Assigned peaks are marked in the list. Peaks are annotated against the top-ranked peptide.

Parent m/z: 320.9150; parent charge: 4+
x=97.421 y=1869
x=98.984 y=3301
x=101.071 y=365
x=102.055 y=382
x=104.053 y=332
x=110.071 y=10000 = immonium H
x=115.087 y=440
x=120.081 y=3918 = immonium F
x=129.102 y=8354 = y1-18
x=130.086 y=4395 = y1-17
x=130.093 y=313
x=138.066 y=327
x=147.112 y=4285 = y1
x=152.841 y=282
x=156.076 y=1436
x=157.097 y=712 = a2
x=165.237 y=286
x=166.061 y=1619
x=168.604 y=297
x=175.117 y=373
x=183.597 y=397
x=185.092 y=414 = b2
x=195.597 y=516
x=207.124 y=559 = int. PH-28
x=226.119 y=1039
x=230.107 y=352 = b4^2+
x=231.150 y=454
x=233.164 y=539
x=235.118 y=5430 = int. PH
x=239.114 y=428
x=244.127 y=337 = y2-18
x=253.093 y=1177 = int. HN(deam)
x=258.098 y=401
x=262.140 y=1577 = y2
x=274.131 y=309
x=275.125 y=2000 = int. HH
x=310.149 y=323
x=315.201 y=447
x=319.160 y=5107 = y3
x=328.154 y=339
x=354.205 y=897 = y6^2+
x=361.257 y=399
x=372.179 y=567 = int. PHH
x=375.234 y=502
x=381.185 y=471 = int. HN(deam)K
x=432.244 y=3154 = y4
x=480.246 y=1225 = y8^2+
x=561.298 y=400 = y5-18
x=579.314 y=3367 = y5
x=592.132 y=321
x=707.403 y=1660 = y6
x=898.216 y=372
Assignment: SPHHN(deam)KFLGDK (prob. 99%)
PTMs: deamidation on N5
Mass error: -0.0 ppm
Intensity explained: 77%
Bonds covered: 9 of 10
Measured neutral mass: 1279.631 Da

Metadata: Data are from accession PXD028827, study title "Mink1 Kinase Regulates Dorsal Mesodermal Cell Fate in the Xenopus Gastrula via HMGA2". Derived from Xenopus tropicalis. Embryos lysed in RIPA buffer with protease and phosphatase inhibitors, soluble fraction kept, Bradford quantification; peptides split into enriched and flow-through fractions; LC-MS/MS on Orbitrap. Sample details: material: whole embryo lysate, soluble fraction; genotype: mink1 crispant; treatment: Cas9 with mink1 sgRNA injection; time: stage 12. Instrument | LTQ Orbitrap Elite.